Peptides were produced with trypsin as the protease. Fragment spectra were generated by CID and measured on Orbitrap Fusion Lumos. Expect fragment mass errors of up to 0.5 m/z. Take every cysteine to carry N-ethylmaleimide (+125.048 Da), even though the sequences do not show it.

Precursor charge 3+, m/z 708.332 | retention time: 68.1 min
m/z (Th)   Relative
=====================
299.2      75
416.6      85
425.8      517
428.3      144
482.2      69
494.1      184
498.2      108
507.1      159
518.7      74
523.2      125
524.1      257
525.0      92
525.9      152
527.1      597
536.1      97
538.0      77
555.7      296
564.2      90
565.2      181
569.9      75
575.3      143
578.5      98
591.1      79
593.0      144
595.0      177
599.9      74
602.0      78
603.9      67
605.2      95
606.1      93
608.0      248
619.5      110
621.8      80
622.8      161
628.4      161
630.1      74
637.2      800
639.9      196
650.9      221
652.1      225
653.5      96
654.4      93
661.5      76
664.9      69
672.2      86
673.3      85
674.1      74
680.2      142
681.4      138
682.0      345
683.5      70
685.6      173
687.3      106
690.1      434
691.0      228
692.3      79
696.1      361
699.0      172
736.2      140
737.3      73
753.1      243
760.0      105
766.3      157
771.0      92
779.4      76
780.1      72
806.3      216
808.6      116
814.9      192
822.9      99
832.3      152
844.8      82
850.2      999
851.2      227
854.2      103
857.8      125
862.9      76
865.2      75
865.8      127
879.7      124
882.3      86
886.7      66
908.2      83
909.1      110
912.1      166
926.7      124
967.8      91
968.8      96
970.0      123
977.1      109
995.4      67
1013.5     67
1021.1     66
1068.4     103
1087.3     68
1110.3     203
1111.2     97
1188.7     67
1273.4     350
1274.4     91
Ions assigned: y4 494.1 | y5 +A 565.2 | y6 +S 652.1 | y7 +T 753.1 | y8 +P 850.2 | y8^2 425.8 | y9 +Y 1013.5 | y9^2 507.1 | b8 882.3 | b9 +L 995.4 | b10 +D 1110.3 | b11 +Y 1273.4 | b12^2 +P 685.6 | y8-H2O 832.3 | b6-H2O 690.1 | b9^2 or y9-H2O^2 498.2 | b10^2 or y10-H2O^2 555.7 | b5 or b11^2 637.2 | b13^2 or y7-NH3 736.2 | b6-H2O M+1 691.0 | y8 M+1 851.2 | b10 M+1 1111.2 | b11 M+1 1274.4
Hits:
#1 LWEAHASSLDYPTSAFGDR (prob. 0.99)
Modified residues: none; Molecular formula: C95H135N25O31; Theoretical neutral mass: 2121.9756 Da; Cleavages seen: 8 of 18; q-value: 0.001; Measured neutral mass: 2121.974 Da; Specificity: one end was not made by the enzyme; Order not fixed by the main ion series: L1-S8, F16-R19